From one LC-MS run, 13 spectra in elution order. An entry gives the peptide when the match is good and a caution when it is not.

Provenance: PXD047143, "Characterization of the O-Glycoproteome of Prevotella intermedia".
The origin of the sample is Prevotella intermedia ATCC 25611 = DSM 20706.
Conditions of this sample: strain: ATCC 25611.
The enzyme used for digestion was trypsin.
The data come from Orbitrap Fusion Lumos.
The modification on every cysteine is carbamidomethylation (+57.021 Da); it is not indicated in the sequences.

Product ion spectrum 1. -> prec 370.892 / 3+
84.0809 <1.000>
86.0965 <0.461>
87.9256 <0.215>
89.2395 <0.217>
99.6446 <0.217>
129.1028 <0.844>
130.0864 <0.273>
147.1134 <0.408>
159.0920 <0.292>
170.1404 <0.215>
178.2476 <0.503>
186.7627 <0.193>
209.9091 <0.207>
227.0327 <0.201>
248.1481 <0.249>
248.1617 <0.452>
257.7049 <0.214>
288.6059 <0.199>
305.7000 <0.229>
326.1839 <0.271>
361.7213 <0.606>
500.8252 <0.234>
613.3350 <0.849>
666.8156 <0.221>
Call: no confident match

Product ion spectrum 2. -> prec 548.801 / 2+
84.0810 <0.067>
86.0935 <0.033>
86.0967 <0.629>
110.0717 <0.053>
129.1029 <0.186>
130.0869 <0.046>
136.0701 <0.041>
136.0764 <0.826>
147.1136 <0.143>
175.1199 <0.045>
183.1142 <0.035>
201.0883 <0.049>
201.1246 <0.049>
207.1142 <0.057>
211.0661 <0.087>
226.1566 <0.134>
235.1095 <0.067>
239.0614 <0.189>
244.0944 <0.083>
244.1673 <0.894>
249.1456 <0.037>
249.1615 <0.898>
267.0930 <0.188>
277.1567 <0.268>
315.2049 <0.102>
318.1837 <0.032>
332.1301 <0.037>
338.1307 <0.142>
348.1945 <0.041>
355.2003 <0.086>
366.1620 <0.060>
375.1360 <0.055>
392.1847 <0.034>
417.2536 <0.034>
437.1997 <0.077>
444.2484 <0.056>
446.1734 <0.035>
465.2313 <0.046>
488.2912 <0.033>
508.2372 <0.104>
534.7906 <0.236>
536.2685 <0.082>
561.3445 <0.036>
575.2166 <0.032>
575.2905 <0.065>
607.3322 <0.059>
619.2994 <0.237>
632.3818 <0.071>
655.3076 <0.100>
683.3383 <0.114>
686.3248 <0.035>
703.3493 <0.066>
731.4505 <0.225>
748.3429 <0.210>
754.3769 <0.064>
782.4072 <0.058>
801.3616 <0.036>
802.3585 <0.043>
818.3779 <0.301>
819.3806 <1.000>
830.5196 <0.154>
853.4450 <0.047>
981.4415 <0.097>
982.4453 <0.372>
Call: unidentified

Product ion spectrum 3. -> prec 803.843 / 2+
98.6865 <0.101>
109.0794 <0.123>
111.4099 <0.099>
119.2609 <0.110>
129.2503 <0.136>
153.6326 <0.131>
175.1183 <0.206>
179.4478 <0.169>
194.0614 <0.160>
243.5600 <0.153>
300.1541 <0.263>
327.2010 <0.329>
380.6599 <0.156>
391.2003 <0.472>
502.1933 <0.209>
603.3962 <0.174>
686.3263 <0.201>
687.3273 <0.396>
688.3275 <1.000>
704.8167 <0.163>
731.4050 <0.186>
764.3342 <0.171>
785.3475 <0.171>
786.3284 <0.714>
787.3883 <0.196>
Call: no reliable match

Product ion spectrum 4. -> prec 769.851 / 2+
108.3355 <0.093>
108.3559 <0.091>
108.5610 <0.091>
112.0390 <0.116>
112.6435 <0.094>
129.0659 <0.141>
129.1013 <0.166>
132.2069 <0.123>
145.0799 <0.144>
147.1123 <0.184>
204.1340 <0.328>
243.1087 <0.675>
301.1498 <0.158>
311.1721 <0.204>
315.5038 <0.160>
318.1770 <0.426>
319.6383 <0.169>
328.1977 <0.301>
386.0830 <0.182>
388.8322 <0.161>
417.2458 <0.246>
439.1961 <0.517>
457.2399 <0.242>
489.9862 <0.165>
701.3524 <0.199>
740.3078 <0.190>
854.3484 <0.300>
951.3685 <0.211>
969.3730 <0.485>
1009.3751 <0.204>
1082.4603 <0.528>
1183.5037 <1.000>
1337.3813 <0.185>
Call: no peptide assigned

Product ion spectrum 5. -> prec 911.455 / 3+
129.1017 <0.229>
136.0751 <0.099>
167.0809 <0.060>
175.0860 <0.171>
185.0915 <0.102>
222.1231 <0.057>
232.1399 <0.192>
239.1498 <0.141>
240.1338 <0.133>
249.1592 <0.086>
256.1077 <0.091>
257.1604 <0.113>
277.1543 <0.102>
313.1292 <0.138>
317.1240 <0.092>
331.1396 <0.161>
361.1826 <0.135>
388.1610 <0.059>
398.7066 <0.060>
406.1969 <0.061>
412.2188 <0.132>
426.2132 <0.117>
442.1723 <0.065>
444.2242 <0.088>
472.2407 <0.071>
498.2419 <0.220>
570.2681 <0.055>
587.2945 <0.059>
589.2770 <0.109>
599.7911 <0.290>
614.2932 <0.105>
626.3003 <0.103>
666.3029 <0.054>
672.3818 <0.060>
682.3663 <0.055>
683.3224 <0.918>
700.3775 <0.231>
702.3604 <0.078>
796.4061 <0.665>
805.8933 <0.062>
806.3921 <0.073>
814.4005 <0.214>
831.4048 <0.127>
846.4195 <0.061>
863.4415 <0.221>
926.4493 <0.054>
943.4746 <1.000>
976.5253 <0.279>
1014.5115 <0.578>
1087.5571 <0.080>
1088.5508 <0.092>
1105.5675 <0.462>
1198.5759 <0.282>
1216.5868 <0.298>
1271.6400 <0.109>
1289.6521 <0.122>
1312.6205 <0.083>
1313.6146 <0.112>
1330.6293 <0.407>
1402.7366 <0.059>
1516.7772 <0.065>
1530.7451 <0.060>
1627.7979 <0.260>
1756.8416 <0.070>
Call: none found

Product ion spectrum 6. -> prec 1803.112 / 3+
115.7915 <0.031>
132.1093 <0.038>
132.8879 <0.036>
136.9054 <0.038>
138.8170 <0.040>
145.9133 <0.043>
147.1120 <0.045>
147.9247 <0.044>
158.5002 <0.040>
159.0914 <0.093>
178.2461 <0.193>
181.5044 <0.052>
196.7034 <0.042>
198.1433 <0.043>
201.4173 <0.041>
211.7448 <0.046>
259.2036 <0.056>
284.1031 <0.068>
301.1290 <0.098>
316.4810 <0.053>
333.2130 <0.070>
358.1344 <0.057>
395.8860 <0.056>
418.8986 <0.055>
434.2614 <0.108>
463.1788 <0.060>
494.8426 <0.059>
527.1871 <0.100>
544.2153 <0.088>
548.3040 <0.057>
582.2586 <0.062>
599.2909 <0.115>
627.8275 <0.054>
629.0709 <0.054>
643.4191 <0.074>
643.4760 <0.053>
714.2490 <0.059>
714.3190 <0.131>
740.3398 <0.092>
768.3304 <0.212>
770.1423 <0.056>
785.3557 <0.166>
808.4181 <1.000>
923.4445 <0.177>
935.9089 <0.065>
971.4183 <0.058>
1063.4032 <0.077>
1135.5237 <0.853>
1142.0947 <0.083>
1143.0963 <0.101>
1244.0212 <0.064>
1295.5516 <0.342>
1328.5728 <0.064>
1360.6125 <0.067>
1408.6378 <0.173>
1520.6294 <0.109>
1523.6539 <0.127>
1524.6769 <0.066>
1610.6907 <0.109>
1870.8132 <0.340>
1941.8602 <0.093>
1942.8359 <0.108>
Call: no reliable match

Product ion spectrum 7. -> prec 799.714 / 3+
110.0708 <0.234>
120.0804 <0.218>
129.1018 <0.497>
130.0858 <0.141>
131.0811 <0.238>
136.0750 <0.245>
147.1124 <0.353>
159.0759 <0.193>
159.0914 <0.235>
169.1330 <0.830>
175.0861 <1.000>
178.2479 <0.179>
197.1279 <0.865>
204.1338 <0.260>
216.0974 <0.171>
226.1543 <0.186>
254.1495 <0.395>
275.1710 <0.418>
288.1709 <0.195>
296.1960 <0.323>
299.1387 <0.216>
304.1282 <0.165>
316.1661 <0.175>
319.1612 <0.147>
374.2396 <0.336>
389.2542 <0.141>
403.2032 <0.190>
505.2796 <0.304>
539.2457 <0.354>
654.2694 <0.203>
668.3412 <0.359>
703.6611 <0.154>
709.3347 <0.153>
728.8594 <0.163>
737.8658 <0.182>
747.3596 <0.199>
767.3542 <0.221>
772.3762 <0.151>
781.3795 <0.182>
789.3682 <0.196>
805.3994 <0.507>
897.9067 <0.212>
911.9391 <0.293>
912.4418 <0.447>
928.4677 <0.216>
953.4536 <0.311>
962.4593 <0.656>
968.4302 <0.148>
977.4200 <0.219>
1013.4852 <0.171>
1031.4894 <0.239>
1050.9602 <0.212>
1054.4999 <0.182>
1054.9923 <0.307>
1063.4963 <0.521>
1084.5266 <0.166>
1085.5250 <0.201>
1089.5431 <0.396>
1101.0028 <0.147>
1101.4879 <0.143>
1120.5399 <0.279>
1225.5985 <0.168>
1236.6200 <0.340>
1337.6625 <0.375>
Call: no peptide assigned

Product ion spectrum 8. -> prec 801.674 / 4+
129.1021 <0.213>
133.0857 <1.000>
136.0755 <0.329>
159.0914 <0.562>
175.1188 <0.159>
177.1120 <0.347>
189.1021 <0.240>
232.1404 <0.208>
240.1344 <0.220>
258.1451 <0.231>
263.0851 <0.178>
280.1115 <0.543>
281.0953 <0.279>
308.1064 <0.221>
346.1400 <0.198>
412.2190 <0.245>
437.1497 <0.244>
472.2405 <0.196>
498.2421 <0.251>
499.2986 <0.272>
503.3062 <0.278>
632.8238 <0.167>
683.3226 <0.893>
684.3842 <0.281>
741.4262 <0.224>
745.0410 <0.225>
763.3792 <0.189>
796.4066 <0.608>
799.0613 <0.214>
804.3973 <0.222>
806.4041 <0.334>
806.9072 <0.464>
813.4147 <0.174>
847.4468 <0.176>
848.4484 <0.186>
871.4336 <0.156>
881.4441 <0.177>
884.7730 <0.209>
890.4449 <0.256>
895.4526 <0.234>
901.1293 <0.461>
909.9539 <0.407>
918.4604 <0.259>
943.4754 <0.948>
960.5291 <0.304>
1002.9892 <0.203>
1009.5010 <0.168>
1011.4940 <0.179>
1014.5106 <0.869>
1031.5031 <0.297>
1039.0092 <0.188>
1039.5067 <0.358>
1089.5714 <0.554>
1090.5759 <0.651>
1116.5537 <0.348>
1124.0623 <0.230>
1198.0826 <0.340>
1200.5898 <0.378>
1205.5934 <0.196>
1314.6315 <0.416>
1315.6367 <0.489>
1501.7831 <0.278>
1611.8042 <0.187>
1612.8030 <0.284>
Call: none found

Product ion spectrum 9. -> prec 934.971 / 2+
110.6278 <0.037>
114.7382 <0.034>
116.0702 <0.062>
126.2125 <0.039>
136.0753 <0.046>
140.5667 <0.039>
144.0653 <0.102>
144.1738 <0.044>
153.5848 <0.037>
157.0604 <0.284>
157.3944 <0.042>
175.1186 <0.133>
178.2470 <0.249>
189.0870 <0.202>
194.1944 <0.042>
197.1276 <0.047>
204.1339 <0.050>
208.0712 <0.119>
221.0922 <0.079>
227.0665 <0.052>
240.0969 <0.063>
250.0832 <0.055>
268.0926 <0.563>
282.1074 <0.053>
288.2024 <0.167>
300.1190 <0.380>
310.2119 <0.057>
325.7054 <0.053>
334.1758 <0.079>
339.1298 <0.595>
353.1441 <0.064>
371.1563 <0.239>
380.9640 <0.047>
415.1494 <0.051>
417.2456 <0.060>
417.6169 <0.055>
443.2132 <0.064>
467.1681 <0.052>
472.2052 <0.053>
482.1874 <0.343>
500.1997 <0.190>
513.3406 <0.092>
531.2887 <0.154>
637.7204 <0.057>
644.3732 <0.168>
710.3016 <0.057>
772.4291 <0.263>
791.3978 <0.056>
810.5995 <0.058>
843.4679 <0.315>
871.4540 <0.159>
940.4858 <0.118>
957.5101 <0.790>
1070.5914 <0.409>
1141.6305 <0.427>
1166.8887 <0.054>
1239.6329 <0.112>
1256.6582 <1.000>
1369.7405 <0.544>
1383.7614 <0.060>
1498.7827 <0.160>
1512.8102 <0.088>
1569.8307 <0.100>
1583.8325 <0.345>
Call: unassigned

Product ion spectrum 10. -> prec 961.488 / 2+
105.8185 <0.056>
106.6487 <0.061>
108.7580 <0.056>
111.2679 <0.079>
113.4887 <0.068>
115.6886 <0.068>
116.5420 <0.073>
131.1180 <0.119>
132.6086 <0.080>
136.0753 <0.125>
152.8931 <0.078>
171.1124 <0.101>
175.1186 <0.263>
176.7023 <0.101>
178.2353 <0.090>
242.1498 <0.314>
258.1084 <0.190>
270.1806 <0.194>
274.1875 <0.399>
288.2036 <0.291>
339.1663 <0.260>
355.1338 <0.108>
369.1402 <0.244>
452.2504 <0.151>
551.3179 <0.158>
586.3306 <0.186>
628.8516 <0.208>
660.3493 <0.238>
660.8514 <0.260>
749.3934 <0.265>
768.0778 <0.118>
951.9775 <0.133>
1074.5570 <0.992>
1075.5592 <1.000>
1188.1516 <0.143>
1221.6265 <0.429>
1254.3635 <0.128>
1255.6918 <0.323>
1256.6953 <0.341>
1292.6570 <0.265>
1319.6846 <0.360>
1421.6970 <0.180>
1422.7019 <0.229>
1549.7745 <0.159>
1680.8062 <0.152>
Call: unidentified
Several fragments fit a peptide of similar m/z: IQEGAEAFPLDNVFDVR [z=2] - y1 175.1186, b2 242.1498, y2 274.1875, y6 749.3934, y9 1074.5570, y10 1221.6265, y11 1292.6570, y12 1421.6970, y14 1549.7745

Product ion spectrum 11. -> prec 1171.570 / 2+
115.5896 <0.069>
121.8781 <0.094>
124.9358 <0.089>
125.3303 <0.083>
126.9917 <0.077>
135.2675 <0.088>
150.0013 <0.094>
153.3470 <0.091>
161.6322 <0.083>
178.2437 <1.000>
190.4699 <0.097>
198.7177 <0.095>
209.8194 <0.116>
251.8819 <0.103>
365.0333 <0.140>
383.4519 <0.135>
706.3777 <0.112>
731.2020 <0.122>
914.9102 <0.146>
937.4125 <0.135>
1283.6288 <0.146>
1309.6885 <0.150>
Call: no peptide assigned

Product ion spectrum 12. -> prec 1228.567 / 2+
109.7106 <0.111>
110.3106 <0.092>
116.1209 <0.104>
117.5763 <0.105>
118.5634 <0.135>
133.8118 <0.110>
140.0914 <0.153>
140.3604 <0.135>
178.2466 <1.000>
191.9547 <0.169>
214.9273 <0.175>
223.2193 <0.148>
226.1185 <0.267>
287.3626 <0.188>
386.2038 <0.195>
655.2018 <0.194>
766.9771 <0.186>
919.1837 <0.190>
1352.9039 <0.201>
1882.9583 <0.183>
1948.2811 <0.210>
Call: none found

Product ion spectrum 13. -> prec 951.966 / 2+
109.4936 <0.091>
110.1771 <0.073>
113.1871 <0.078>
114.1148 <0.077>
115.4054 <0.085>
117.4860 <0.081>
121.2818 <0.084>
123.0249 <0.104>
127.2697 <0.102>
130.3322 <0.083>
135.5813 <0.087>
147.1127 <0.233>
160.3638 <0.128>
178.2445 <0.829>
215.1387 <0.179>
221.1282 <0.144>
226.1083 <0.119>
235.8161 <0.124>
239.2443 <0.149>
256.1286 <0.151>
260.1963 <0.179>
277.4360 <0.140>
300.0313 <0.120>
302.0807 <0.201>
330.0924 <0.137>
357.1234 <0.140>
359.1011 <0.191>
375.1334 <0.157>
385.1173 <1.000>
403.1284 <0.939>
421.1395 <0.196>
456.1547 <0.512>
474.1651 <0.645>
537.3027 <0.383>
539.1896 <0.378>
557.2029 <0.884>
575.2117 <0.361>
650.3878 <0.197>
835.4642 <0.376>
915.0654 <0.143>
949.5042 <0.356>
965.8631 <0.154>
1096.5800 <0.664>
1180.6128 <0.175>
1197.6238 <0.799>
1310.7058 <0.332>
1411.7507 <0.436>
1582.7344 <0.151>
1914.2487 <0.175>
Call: no reliable match